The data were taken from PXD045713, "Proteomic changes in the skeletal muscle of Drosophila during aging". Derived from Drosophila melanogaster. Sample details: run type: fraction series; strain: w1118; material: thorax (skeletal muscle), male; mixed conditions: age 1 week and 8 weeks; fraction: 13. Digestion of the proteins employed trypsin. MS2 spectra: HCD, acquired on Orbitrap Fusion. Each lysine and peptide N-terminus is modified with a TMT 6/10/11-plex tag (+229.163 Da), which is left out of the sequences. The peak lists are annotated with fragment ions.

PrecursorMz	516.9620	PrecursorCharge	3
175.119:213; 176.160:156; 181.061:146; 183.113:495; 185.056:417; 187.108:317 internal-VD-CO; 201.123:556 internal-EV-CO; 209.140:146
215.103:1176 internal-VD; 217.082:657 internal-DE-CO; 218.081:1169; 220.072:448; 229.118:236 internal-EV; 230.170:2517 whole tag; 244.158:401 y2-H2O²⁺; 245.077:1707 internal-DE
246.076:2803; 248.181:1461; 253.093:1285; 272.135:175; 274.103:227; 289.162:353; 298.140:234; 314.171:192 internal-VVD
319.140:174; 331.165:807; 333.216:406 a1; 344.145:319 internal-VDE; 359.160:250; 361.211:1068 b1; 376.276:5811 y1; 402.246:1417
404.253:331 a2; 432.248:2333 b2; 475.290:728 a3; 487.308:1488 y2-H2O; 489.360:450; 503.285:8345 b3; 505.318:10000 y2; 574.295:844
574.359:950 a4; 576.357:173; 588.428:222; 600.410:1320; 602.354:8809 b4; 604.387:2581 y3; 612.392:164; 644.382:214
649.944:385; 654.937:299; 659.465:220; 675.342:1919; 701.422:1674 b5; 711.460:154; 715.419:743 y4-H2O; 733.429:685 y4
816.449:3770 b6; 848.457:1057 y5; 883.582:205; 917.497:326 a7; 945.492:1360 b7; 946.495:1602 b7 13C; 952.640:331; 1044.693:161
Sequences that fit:
1. MAAVVDEVEK - near certain
Elemental formula: C62[13C]8H119N13[15N]2O21S; Monoisotopic mass: 1547.8635 Da; Cleavages seen: 9 of 9; Organism: Drosophila melanogaster; Observed mass: 1547.864 Da